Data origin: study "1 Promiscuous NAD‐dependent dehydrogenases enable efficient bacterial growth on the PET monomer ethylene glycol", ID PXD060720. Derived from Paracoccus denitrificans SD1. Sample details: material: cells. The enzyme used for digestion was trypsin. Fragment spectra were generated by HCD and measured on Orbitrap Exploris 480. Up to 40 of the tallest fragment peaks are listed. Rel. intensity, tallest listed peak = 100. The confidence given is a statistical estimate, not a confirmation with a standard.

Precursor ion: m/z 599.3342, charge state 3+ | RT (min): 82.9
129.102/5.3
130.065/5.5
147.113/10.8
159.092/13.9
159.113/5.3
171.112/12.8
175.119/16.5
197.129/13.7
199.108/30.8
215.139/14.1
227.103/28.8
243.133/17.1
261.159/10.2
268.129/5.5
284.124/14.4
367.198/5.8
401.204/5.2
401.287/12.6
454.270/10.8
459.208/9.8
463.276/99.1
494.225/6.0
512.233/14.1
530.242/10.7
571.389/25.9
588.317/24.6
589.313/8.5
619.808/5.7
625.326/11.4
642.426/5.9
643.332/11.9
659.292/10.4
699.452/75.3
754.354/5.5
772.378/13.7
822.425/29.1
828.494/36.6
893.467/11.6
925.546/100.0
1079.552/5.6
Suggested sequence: EIASELEVPEGAGLIIR (0.90)
Elemental formula: C79H134N20O27
Calculated mass: 1794.9727 Da
Error: +4.5 ppm
Matched intensity: 74%
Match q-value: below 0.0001
Source protein: Ribonuclease E (rne, A1B6A5)
Location: 274-290
Peak assignments:
- 175.119: y1 +R
- 401.287: y3 +II
- 571.389: y5 +GL
- 642.426: y6 +A
- 699.452: y7 +G
- 828.494: y8 +E
- 925.546: y9 +P
- 463.276: y9++
- 243.133: b2 +EI
- 401.204: b4 +AS
- 530.242: b5 +E
- 643.332: b6 +L
- 772.378: b7 +E
- 454.270: y9-H2O++
- 512.233: b5-H2O
- 625.326: b6-H2O
- 754.354: b7-H2O
- 215.139: a2
- 171.112: internal GL
- 197.129: internal VP
- 227.103: internal PE
- 284.124: internal PEG
- 459.208: internal SELE
Probable co-eluting peptide: TPSVFLAWAPHPMNVK, charge 3, m/z 598.98; its peaks: y1 147.113, b2 199.108, y5 588.317, y7 822.425, y8 893.467, y9 1079.552